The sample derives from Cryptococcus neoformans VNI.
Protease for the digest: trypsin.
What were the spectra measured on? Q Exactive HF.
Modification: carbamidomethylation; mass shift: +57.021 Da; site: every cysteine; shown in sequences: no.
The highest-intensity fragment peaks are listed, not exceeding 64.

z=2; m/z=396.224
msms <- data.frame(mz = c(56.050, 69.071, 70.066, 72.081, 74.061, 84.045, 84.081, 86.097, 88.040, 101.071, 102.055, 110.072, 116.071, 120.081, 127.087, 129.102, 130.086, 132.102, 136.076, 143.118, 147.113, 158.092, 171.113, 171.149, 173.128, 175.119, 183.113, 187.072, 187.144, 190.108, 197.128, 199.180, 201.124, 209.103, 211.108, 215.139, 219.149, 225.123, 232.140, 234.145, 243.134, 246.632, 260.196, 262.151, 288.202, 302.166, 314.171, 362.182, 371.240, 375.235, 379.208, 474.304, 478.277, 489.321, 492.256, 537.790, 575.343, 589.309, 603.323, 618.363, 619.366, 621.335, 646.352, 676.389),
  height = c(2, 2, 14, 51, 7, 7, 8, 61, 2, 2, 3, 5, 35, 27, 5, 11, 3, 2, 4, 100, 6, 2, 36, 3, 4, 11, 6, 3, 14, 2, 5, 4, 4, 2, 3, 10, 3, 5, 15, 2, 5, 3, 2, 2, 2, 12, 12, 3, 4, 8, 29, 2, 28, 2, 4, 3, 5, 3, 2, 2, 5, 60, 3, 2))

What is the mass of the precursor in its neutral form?
M = (m/z − 1.00728) × 2 = 790.433 Da.

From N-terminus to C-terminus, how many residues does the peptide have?
Residues: 7.

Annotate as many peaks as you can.
175.119: y1+, 232.140: y2+, 379.208: y3+, 478.277: y4+, 621.335: y5+, 171.113: b2+, 314.171: b3+, 158.092: y1-NH3+, 362.182: y3-NH3+, 603.323: y5-H2O+, 302.166: y5-H2O++, 143.118: a2+, 215.139: internal-VE(me)-CO, 225.123: internal-VE(me)-H2O, 243.134: internal-VE(me), 72.081: Imm-V, 120.081: Imm-F

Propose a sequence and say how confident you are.
AVE(me)VFGR
Posterior probability: 0.90
Other candidates: none

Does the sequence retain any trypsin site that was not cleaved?
Count: 0.